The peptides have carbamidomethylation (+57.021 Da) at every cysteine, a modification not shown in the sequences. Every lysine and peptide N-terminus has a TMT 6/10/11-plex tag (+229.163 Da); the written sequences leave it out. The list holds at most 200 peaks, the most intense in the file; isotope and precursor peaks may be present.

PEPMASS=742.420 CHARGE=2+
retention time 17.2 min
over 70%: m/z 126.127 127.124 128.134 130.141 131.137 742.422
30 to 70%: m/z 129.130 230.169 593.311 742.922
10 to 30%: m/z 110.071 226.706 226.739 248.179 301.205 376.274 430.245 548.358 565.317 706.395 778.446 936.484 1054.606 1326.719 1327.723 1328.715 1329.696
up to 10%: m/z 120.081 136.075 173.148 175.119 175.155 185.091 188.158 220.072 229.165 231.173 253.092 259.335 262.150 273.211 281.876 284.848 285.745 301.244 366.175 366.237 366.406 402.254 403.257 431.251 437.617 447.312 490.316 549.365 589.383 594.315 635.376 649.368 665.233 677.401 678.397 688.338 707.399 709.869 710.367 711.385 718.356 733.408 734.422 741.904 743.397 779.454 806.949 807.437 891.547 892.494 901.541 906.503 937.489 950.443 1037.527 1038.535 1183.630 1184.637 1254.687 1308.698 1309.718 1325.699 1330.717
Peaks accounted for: y1+ 376.274, y2+ 447.312, y3+ 548.358, y4+ 677.401, y5+ 778.446, y6+ 891.547, y7+ 1054.606, y8+ 1183.630, b1+ 301.205, b2+ 430.245, b3+ 593.311, b4+ 706.395, b5+ 807.437, b6+ 936.484, b7+ 1037.527, a1+ 273.211, a2+ 402.254, a3+ 565.317, a4+ 678.397, a5+ 779.454, precursor-H2O++ 733.408, precursor++ 742.422, Y immonium 136.075, intact tag 230.169, reporter ion 126.127, reporter ion 127.124, reporter ion 128.134, reporter ion 129.130, reporter ion 130.141, reporter ion 131.137, intact tag isotope 231.173, a2+ isotope 403.257, b2+ isotope 431.251, y3+ isotope 549.365, b3+ isotope 594.315, b4+ isotope 707.399, precursor++ isotope 742.922, b6+ isotope 937.489, b7+ isotope 1038.535, y8+ isotope 1184.637
Candidate: AEYITETAK (0.99)
Theoretical neutral mass: 1482.8336 Da | Matched intensity: 75% | Bonds covered: 8 of 8 | Measured neutral mass: 1482.825 Da | Residues whose order the peaks leave open: none

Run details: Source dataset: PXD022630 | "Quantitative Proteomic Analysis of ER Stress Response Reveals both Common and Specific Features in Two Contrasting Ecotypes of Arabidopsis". The sample originates from Arabidopsis thaliana. Sample details: material: whole seedlings. Proteolytic enzyme: trypsin. MS/MS on Q Exactive, fragmentation by HCD.